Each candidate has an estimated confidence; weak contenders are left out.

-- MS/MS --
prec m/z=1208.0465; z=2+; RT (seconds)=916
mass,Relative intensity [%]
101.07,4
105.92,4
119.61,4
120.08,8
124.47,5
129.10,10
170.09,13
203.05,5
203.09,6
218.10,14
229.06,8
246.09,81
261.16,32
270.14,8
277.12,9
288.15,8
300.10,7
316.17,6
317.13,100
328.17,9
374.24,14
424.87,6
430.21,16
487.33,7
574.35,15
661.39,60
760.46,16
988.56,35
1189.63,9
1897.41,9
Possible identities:
1. NMALFEEEM(ox)DSNPMVSSLLNK, probability 99%
Modifications: oxidation on M9; Formula: C101H163N25O37S3; Theoretical neutral mass: 2414.0804 Da; Error: -0.8 ppm; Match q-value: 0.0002; Precursor neutral mass: 2414.078 Da; Order taken from the database: N1-M2, F5-D10, S11-N12, P13-M14, N20-K21
Interpreted peaks:
y2: 261.16
y3: 374.24
y4: 487.33
y5: 574.35
y6: 661.39
y7: 760.46
y9: 988.56
y11: 1189.63
b2: 246.09
b3: 317.13
b4: 430.21
y1-H2O: 129.10
b2-NH3: 229.06
b3-NH3: 300.10
a2: 218.10
internal MA: 203.09
internal SSL-H2O: 270.14
internal FE: 277.12
internal SSL: 288.15
internal MAL: 316.17
internal PMV: 328.17
imm(F): 120.08

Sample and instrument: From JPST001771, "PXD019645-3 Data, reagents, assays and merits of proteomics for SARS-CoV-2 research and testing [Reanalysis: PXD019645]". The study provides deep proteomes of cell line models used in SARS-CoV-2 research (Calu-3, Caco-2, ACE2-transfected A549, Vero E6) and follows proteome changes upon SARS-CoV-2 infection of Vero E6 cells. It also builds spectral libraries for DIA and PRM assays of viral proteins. Experimental condition: material: cells. Digestion of the proteins employed trypsin. Spectra from Orbitrap Fusion Lumos.